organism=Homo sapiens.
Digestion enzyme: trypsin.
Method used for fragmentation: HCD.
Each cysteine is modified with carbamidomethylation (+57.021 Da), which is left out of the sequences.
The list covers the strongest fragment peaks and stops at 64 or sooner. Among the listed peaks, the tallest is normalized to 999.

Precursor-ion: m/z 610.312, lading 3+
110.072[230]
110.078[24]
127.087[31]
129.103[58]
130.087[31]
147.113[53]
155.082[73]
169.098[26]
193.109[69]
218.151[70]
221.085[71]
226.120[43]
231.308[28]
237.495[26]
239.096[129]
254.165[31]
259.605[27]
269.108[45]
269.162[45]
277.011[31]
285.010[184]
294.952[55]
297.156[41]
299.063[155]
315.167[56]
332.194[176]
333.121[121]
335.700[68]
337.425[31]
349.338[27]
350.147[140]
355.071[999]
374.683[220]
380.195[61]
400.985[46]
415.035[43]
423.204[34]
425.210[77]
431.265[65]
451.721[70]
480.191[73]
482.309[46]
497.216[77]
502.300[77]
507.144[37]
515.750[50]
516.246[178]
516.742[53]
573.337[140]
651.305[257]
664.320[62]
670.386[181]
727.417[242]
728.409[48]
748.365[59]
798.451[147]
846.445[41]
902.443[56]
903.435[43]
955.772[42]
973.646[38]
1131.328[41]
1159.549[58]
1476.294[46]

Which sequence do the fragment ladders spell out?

Neutral mass 1827.914 Da (precursor m/z 610.312, 3+).

y ions in order from the C-terminus, measured from water plus a proton (19.018):
y1 147.113: +128.095 = K
y2 218.151: +71.038 = A
y3 332.194: +114.043 = N
y4 431.265: +99.071 = V
y5 502.300: +71.035 = A
y6 573.337: +71.037 = A
y7 670.386: +97.049 = P
y8 727.417: +57.031 = G
y9 798.451: +71.034 = A
Last y -> MH+ (whole peptide): 1030.47 = a gap of unknown composition

In the b series, reading runs from the N-terminus and begins at a proton (1.007):
b2 269.108: +268.101 = a gap that may be H + M (this step gives no order)
b3 425.210: +156.102 = R
b5 651.305: +226.095 = a gap that may be E + P (this step gives no order)
b6 748.365: +97.060 = P
b8 902.443: +154.078 = a gap that may be G + P (this step gives no order)
b ion 1159.549: +257.106 = a gap that may be A + W, or E + Q (this step gives no order)

Joining the ladders at b 902.443 and y 798.451: 129.03 = possibly E

Sequence with mass gaps: [gap 268.101]R[gap 226.095]P[gap 154.078][gap 129.03]AGPAAVNAK.

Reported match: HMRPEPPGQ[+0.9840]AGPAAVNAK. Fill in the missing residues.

HM weighs 268.099, for the gap of 268.101.
PE weighs 226.095, for the gap of 226.095.
PG weighs 154.074, for the gap of 154.078.
Q[+0.9840] weighs 129.043, for the gap of 129.03.
Its calculated mass is 1827.905 Da, and the precursor gives 1827.914.

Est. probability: 99%
What each peak is: 110.072 -> H immonium | 127.087 -> int(PG-CO) | 129.103 -> y1-H2O+ | 130.087 -> y1-NH3+ | 147.113 -> y1+ | 155.082 -> int(PG) | 169.098 -> int(PA) | 218.151 -> y2+ | 226.120 -> int(AGP) | 254.165 -> int(RP) | 269.108 -> b2+ | 297.156 -> int(AGPA) | 315.167 -> y3-NH3+ | 332.194 -> y3+ | 335.700 -> y7++ | 374.683 -> b6++ | 423.204 -> b7++ | 425.210 -> b3+ | 431.265 -> y4+ | 451.721 -> b8++ | 502.300 -> y5+ | 516.246 -> b9++ | 573.337 -> y6+ | 651.305 -> b5+ | 664.320 -> b13++ | 670.386 -> y7+ | 727.417 -> y8+ | 748.365 -> b6+ | 798.451 -> y9+ | 846.445 -> y17++ | 902.443 -> b8+ | 1159.549 -> b11+